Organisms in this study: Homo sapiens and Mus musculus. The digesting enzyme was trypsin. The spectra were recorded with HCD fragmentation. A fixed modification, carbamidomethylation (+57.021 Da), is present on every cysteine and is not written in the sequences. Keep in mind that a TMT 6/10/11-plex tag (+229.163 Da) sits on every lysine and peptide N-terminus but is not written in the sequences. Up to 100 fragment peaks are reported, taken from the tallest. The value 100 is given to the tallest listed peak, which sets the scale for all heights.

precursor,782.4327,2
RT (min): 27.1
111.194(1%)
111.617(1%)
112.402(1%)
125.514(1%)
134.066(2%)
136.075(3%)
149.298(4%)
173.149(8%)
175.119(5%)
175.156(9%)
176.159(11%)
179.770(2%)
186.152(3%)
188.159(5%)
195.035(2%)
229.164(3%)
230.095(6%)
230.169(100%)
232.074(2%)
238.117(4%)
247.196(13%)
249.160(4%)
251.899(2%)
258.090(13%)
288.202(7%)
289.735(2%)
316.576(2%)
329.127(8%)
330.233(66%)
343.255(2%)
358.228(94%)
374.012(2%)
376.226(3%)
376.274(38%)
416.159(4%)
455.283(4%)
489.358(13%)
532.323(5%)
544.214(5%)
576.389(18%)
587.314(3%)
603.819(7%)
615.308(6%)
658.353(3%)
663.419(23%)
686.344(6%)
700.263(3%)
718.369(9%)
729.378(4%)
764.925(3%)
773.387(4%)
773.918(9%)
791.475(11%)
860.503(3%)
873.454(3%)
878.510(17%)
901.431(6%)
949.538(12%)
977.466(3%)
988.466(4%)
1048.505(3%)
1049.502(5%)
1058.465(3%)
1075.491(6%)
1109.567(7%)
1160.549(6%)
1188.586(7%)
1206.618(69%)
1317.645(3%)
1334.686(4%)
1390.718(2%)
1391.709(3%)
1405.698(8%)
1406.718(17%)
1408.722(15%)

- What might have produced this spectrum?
  QPCASQSSLK [firm, 99%]

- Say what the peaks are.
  {"int PC-CO": 230.095, "intact tag": 230.169, "int CA": 232.074, "int PC": 258.090, "int PCA": 329.127, "a1": 330.233, "b1": 358.228, "y1": 376.274, "int PCAS": 416.159, "b2": 455.283, "y2": 489.358, "int PCASQ": 544.214, "y3": 576.389, "a3": 587.314, "y9++": 603.819, "b3": 615.308, "a4": 658.353, "y4": 663.419, "b4": 686.344, "b5": 773.387, "prec-NH3++": 773.918, "y5": 791.475, "y6-H2O": 860.503, "y6": 878.510, "b6": 901.431, "y7": 949.538, "b7": 988.466, "b8-NH3": 1058.465, "b8": 1075.491, "y8": 1109.567, "b9": 1188.586, "y9": 1206.618}

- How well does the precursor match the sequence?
  m/z (calc) = 782.4319; error = +1.0 ppm.

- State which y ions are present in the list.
  y1, y2, y3, y4, y5, y6, y7, y8 and y9.